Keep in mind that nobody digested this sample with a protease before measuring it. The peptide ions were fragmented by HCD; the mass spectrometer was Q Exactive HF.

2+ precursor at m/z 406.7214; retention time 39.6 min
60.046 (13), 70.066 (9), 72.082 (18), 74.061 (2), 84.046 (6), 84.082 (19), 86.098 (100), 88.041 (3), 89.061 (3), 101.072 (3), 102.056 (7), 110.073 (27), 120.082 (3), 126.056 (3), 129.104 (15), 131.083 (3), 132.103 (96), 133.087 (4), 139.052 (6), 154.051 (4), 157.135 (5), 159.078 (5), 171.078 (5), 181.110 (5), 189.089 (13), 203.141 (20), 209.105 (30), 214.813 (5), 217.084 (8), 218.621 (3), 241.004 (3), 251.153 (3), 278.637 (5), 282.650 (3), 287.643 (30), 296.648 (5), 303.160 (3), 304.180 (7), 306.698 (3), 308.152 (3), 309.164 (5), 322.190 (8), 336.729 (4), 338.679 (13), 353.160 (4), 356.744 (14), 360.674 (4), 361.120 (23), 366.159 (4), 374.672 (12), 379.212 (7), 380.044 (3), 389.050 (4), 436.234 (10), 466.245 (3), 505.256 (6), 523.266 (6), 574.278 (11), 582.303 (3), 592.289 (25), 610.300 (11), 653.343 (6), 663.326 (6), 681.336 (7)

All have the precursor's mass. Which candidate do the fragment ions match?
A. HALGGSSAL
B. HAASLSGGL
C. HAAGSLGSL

A, peptide HALGGSSAL.

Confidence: near certain, 99%
Peak annotations: 60.05 is imm(S), 86.10 is imm(L/I), 110.07 is imm(H), 131.08 is internal SA-28, 132.10 is y1, 159.08 is internal SA, 181.11 is a2, 203.14 is y2, 209.11 is b2, 218.62 is b5^2, 296.65 is b7-18^2, 304.18 is b3-18, 322.19 is b3, 379.21 is b4, 436.23 is b5, 505.26 is b6-18, 523.27 is b6, 582.30 is a7, 592.29 is b7-18, 610.30 is b7, 653.34 is a8, 663.33 is b8-18, 681.34 is b8